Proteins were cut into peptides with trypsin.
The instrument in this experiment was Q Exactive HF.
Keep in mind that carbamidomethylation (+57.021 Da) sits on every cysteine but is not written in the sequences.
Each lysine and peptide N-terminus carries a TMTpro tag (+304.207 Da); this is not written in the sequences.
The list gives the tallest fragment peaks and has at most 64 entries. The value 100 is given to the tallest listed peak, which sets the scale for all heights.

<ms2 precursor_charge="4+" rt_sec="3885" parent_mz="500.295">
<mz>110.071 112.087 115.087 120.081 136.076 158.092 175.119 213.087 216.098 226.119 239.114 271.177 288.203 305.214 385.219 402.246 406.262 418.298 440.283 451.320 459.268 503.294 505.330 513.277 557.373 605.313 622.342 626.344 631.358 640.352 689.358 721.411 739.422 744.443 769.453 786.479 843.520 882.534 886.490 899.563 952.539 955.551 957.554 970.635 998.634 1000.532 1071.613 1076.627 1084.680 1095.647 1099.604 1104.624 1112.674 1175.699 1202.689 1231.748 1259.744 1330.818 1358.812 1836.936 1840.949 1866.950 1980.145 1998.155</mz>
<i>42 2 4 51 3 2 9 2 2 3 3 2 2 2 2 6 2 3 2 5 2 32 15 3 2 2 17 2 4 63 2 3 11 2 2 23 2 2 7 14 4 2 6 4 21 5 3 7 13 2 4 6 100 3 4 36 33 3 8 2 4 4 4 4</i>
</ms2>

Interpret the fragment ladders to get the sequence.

The precursor ion (m/z 500.295, charge 4+) has a neutral mass of 1997.151 Da.

Reading from the C-terminal end, the y series starts at water plus a proton (19.018):
y1 175.119: +156.101 = R
y2 288.203: +113.084 = L/I
y3 402.246: +114.043 = N
y4 503.294: +101.048 = T
y5 640.352: +137.058 = H
y6 739.422: +99.070 = V
y7 886.490: +147.068 = F
y8 1000.532: +114.042 = N
y9 1099.604: +99.072 = V
Mass difference, last y ion to MH+: 898.55 = an unread stretch

b series | from N-terminus | start H+ (1.007):
b1 418.298: +417.291 = L/I with the terminal +304.21
b? 786.479: +368.181 = an unread stretch
b? 899.563: +113.084 = L/I
b? 998.634: +99.071 = V
b? 1112.674: +114.040 = N
b? 1259.744: +147.070 = F
b? 1358.812: +99.068 = V

Sequence with mass gaps: L{368.181}LVNFVHTNLR. Each L may be isoleucine.

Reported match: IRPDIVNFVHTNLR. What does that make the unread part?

368.181: RPD, 368.181 by calculation
Its calculated mass is 1997.150 Da, and the precursor gives 1997.151.

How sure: almost certain, 99%
Fragment ions: 110.07 immonium H, 112.09 immonium R-NH3, 120.08 immonium F, 158.09 y1-NH3, 175.12 y1, 213.09 int. PD, 216.10 int. TN, 239.11 int. HT, 271.18 y2-NH3, 288.20 y2, 305.21 intact tag, 385.22 y3-NH3, 402.25 y3, 418.30 b1, 503.29 y4, 557.37 b2-NH3, 622.34 y5-H2O, 640.35 y5, 721.41 y6-H2O, 739.42 y6, 769.45 b4-NH3, 786.48 b4, 882.53 b5-NH3, 886.49 y7, 899.56 b5, 970.64 a6, 998.63 b6, 1000.53 y8, 1084.68 a7, 1095.65 b7-NH3, 1099.60 y9, 1112.67 b7, 1231.75 a8, 1259.74 b8, 1330.82 a9, 1358.81 b9, 1998.16 prec